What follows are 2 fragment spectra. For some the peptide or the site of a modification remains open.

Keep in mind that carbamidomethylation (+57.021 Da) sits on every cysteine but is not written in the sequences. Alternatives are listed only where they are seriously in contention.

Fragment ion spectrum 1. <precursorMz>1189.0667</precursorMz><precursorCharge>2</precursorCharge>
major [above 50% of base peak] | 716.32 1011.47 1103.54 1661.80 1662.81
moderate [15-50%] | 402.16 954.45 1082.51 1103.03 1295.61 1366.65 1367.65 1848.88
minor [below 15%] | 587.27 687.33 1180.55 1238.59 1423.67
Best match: GDTGAKGEP[Oxidation]GPVGVQGPP[Oxidation]GPAGEEGK
Est. probability: 35%
Neutral mass: 2376.119 Da
Fragment ions: 402.16 b(5) | 587.27 b(7) | 687.33 y(7) | 716.32 b(8) | 954.45 y(10) | 1011.47 y(11) | 1082.51 b(12) | 1103.03 y(24)++ | 1103.54 y(24)++ 13C | 1180.55 precursor-NH3++ | 1238.59 b(14) | 1295.61 y(14) | 1366.65 b(15) | 1367.65 b(15) 13C | 1423.67 b(16) | 1661.80 y(18) | 1662.81 y(18) 13C

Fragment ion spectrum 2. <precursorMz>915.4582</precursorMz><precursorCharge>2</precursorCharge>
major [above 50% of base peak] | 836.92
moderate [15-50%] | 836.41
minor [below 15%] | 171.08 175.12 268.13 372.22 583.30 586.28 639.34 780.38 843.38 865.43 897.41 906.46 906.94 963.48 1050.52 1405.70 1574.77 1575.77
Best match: TGPP[Oxidation]GPSGISGPP[Oxidation]GPP[Oxidation]GPAGK
Est. probability: 30%
Neutral mass: 1828.902 Da
Fragment ions: 171.08 int. P[Oxidation]G | 268.13 int. GPP[Oxidation] | 372.22 y(4) | 639.34 y(7) | 780.38 b(9) | 836.41 y(19)++ | 906.46 y(10) | 906.94 precursor-NH3++ | 963.48 y(11) | 1050.52 y(12) | 1574.77 y(18)

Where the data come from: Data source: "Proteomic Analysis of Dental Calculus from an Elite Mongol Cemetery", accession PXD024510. The sample was taken from Homo sapiens. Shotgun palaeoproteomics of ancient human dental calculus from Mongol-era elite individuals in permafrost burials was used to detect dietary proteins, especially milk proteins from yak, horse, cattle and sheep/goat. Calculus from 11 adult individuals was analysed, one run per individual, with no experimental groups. Dental calculus demineralised and proteins extracted by SP3 modified for calculus, trypsin digestion; nanoLC on C18 HSS T3 column, Q Exactive or Q Exactive HF, data-dependent top-12 HCD. Sample details: material: dental calculus (archaeological); extract: SP3 protein extraction, trypsin digest. The digestion used trypsin.